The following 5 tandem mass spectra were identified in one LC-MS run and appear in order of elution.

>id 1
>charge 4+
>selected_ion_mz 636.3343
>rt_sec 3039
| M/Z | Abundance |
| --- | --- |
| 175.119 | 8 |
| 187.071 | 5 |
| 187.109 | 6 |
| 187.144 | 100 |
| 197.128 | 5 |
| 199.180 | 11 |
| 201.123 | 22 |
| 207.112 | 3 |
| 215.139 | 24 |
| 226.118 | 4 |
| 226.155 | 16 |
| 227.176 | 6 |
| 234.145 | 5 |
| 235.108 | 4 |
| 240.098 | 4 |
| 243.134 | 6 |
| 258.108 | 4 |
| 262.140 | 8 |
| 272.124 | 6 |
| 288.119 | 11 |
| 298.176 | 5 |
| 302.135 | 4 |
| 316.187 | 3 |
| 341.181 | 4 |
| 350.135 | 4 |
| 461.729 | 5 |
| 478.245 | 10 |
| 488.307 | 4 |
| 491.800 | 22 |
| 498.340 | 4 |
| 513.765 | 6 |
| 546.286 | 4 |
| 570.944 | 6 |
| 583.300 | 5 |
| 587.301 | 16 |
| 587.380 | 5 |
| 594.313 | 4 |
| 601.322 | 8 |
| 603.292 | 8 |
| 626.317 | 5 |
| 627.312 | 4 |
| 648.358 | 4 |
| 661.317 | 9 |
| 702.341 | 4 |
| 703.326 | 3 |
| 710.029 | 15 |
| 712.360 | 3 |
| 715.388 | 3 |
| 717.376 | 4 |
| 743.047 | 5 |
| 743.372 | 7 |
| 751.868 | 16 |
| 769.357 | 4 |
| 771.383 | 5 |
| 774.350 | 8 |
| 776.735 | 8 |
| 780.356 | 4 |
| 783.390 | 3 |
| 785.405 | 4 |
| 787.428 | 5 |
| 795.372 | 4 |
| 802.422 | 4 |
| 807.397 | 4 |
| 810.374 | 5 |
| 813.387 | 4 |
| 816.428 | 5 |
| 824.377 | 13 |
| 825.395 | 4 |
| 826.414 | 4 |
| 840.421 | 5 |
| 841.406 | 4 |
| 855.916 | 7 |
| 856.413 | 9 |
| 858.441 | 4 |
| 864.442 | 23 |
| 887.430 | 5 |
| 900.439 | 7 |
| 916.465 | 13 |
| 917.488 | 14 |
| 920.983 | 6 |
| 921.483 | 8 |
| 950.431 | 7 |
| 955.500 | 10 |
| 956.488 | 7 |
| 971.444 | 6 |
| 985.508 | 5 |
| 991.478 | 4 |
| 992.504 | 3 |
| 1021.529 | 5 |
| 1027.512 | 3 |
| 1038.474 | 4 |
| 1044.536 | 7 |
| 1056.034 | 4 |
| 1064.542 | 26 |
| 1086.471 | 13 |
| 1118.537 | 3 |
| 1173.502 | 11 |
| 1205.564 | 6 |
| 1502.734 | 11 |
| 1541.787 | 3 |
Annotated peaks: 262.140 is y2 +DK | 587.301 is y5 +PVE | 715.388 is y6 +K | 802.422 is y7 +S | 916.465 is y8 +N | 1118.537 is y10 +SN[Deamidated] | 1205.564 is y11 +S | 603.292 is y11 2+ | 1502.734 is y14 +PSI | 751.868 is y14 2+ | 864.442 is y16 2+ +PK | 920.983 is y17 2+ +L | 985.508 is y18 2+ +E | 1064.542 is y20 2+ +SA | 710.029 is y20 3+ | 743.047 is y21 3+ +V | 776.735 is y22 3+ +T | 215.139 is b2 +TI | 316.187 is b3 +T | 785.405 is y7-NH3 | 807.397 is y15-NH3 2+ | 1056.034 is y20-NH3 2+ | 197.128 is b2-H2O | 298.176 is b3-H2O | 187.144 is a2 | 187.109 is VS internal | 201.123 is TV internal | 226.155 is PK internal | 243.134 is EL internal | 288.119 is SAE internal | 921.483 is y17 2+ 13C
Potential peptides:
#1 TITVSAELPKPSISSN[Deamidated]NSKPVEDK	0.90
#2 TITVSAELPKPSISSNN[Deamidated]SKPVEDK	0.05
Formula: C109H184N28O41

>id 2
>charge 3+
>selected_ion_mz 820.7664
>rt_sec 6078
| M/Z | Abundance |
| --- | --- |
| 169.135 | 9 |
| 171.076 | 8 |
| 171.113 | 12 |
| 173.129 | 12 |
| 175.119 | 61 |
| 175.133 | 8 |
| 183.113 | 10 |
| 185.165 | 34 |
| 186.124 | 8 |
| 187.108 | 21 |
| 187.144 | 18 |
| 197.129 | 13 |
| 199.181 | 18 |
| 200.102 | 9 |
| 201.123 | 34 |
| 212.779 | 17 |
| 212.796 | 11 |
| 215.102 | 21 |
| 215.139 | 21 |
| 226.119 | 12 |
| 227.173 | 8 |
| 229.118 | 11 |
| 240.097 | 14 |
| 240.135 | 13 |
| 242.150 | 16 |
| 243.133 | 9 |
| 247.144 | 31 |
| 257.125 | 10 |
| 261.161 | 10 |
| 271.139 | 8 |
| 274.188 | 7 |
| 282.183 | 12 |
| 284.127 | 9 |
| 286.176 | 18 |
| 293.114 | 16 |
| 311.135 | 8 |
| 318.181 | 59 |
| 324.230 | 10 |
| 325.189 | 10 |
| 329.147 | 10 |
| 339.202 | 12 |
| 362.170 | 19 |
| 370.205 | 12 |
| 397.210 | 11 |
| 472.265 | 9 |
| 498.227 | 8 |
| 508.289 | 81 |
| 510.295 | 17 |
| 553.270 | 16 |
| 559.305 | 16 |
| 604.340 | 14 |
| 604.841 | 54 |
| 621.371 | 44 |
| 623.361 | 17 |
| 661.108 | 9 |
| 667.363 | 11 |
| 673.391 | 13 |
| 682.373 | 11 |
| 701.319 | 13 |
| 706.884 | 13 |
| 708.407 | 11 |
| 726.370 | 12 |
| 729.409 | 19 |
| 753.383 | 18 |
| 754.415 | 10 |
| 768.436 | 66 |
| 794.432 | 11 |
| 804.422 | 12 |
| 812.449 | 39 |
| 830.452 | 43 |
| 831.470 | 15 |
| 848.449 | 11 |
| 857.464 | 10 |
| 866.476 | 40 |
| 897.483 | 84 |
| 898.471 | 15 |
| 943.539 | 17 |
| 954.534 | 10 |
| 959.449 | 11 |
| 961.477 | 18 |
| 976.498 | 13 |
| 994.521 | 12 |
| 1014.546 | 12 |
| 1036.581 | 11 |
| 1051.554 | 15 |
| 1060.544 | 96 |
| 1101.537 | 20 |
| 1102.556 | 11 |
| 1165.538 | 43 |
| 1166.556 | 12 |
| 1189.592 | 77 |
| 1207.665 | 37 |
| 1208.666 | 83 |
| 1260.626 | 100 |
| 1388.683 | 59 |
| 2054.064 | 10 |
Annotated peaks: 175.119 is y1 +R | 274.188 is y2 +V | 508.289 is y4 +SF | 621.371 is y5 +L | 768.436 is y6 +F | 897.483 is y7 +E | 1060.544 is y8 +Y | 1189.592 is y9 +E | 1260.626 is y10 +A | 1388.683 is y11 +Q | 171.113 is b2 +AV | 729.409 is b7 | 830.452 is b8 +T | 943.539 is b9 +L | 976.498 is b17 2+ | 604.340 is y5-NH3 | 282.183 is b3-NH3 | 812.449 is b8-H2O | 311.135 is QAE-H2O internal | 329.147 is QAE internal | 370.205 is LQQ internal
Potential peptides:
#1 AVKESTITLQQAEYEFLSFVR with an M+1 precursor	0.90
Formula: C112H175N27O35

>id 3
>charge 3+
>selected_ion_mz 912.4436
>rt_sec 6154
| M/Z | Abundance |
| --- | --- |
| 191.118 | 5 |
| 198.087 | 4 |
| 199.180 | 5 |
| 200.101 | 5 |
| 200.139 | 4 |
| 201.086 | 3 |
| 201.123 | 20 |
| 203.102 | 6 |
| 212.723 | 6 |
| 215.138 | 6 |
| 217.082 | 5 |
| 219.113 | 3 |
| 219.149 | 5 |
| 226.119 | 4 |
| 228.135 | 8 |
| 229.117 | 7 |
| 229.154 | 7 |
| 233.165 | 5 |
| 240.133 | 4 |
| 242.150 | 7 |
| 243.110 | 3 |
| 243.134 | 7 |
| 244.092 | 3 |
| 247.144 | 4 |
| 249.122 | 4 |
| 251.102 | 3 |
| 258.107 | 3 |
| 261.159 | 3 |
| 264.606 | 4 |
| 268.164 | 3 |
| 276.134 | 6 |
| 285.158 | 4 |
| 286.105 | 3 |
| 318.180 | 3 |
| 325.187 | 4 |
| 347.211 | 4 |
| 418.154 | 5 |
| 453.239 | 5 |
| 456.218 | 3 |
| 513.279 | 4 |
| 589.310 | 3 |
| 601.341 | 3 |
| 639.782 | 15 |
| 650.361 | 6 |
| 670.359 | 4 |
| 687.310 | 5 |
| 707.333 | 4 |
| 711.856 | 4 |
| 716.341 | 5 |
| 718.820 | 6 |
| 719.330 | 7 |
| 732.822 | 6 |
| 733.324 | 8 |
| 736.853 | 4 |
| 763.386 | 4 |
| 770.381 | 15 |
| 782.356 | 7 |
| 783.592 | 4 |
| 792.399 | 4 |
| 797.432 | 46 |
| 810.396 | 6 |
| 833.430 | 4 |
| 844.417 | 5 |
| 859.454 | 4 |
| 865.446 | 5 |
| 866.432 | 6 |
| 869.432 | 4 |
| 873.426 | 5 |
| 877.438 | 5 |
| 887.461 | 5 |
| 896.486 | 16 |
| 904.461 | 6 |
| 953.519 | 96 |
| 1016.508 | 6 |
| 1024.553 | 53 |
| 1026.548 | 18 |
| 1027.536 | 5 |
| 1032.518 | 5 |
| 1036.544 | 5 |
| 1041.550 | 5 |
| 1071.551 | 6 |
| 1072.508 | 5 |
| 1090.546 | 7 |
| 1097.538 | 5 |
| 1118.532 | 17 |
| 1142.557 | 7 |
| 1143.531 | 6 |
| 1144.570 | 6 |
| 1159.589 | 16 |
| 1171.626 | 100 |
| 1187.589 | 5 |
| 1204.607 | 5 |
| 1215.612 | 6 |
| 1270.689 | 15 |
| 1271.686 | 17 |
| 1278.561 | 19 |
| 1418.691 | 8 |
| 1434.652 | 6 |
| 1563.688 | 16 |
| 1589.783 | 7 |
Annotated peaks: 650.361 is y5 | 797.432 is y6 +F | 896.486 is y7 +V | 953.519 is y8 +G | 1024.553 is y9 +A | 1171.626 is y10 +F | 1270.689 is y11 +V | 418.154 is b4 | 770.381 is b7 +PVR | 1118.532 is b10 +YGQ | 1278.561 is b11 +C[Carbamidomethyl] | 639.782 is b11 2+ | 732.822 is b12 2+ +W | 1563.688 is b13 +V | 782.356 is b13 2+ | 286.105 is b3-H2O | 191.118 is FA-CO internal | 217.082 is SE internal | 219.113 is FA internal | 219.149 is VF-CO internal | 228.135 is AGV internal | 233.165 is FL-CO internal | 244.092 is EN internal | 247.144 is VF internal | 249.122 is TF internal | 261.159 is FL internal | 276.134 is FAG internal | 318.180 is VFA internal | 733.324 is b12 2+ 13C | 1271.686 is y11 13C
Potential peptides:
#1 SSENPVRYGQC[Carbamidomethyl]WVFAGVFNTFLR with an M+1 precursor	0.90
Formula: C125H180N34O34S

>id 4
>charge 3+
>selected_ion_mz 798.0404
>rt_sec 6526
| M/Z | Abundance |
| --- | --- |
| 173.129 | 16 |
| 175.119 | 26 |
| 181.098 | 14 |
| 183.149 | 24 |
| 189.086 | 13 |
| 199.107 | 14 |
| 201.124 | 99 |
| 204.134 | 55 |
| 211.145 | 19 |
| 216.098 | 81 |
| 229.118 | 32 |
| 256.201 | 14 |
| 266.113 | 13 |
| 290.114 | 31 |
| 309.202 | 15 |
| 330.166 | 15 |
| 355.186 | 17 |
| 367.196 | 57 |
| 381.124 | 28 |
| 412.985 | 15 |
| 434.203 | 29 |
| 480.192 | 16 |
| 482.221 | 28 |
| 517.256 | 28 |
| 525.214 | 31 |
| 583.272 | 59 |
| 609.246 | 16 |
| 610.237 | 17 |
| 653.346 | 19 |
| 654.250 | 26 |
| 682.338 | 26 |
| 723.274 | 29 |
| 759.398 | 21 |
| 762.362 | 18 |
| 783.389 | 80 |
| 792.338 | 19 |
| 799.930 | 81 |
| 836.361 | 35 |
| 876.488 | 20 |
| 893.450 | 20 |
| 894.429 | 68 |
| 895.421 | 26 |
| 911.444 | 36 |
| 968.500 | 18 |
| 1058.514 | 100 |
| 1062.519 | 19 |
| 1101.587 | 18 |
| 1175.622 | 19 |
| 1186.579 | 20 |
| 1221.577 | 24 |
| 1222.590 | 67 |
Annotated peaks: 204.134 is y2 +GK | 367.196 is y3 +Y | 482.221 is y4 +D | 583.272 is y5 +T | 682.338 is y6 +V | 783.389 is y7 +T | 911.444 is y8 +Q | 1058.514 is y9 +F | 1221.577 is y10 +Y | 894.429 is y8-NH3 | 330.166 is ESL internal
Potential peptides:
#1 [Acetyl]-EPC[Carbamidomethyl]VESLVSQYFQTVTDYGK	0.99
Formula: C106H158N24O37S

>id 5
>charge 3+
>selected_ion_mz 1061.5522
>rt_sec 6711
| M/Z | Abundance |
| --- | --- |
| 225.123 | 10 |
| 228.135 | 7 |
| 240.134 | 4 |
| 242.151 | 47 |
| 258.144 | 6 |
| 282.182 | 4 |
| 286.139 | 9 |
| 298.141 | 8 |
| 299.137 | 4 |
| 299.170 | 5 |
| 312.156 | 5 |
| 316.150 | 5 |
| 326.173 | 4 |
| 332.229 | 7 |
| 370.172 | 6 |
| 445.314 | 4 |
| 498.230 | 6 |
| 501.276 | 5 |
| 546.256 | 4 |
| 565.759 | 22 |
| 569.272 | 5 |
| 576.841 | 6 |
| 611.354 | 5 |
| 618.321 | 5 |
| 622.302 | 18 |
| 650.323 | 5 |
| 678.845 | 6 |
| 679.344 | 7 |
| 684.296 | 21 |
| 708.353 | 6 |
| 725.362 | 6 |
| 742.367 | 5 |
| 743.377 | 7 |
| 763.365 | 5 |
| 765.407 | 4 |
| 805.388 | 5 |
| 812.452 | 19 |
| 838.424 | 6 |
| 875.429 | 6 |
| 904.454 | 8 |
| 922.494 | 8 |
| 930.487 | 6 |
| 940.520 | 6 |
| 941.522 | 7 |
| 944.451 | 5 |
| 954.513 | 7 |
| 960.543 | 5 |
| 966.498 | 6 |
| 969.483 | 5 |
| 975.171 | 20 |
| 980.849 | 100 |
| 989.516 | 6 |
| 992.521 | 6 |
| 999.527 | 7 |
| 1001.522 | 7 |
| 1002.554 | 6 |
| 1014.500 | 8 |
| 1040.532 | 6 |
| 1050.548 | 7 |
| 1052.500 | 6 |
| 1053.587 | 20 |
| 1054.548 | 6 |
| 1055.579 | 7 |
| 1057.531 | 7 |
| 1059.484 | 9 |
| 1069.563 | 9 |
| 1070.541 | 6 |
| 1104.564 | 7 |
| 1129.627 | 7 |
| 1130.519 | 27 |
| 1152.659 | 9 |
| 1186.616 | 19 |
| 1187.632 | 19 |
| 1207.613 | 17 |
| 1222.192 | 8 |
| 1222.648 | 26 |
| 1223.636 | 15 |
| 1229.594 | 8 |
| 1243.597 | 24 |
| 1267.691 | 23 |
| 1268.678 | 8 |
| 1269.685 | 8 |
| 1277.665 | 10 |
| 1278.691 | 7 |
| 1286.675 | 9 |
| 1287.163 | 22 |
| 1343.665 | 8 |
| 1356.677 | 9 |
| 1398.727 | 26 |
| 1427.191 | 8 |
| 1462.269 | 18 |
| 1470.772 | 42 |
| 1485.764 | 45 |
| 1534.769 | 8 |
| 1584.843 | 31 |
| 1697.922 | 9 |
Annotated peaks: 332.229 is y3 +GKK | 445.314 is y4 +I | 812.452 is y7 +HET | 940.520 is y8 +Q | 1053.587 is y9 +I | 1152.659 is y10 +V | 576.841 is y10 2+ | 1267.691 is y11 +D | 1398.727 is y12 +M | 1485.764 is y13 +S | 743.377 is y13 2+ | 1584.843 is y14 +V | 1697.922 is y15 +I | 941.522 is y17 2+ +AL | 1055.579 is y19 2+ +LD | 1186.616 is y21 2+ +DF | 1470.772 is y27 2+ | 1534.769 is y28 2+ +Q | 242.151 is b2 +IQ | 922.494 is y8-H2O | 1277.665 is y23-NH3 2+ | 1462.269 is y27-NH3 2+ | 225.123 is b2-NH3 | 370.172 is QPGS internal | 498.230 is PGSQQ internal
Potential peptides:
#1 IQPGSQQADFLDALIVSMDVIQHETIGKK with an M+1 precursor	0.85
Formula: C140H229N37O45S

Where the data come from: Material from Homo sapiens was analysed. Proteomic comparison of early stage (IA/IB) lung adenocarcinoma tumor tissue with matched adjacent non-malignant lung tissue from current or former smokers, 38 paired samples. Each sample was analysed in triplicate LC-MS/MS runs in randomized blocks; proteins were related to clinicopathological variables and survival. Recorded for this sample: material: lung tissue; clinical group: lung adenocarcinoma tumor; method: nanoLC-MS/MS, Q Exactive Plus, data-dependent, label-free. The digestion used trypsin. Fragmentation type: HCD.